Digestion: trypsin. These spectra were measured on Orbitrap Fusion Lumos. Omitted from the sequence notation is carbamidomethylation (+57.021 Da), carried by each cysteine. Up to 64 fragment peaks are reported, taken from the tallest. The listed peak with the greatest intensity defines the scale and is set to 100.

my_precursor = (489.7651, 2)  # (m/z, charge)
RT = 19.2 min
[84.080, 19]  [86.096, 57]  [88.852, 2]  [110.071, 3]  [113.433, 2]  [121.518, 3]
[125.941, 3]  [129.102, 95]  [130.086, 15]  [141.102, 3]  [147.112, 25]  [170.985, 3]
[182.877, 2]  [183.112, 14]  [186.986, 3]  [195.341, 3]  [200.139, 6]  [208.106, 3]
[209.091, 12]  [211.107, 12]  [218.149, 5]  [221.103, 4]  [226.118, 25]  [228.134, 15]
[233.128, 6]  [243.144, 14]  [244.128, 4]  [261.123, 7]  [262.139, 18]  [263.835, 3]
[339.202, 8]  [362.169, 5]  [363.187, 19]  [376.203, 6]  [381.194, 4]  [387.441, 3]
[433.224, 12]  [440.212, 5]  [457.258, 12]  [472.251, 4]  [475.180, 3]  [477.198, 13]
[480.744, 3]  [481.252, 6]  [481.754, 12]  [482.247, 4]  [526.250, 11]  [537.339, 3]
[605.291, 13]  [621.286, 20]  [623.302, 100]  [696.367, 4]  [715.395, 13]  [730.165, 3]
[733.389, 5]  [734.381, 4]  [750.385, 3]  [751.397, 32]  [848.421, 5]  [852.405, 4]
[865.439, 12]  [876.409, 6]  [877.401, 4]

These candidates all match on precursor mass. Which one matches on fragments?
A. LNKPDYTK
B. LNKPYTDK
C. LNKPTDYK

Answer: B
The number of matched b and y ions is 8 for A, 10 for B and 8 for C.

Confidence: firm
Identified fragments:
84.08  K-NH3 immonium
86.10  L/I immonium
129.10  y1-H2O
130.09  y1-NH3
147.11  y1
200.14  a2
211.11  b2-NH3
228.13  b2
233.13  int PY-CO
243.14  int NK
244.13  y2-H2O
261.12  int PY
262.14  y2
339.20  b3-NH3
362.17  int PYT
363.19  y3
376.20  y6++
433.22  y7++
477.20  int PYTD
481.25  prec-NH3++
526.25  y4
605.29  y5-H2O
623.30  y5
733.39  y6-H2O
751.40  y6
848.42  y7-NH3
865.44  y7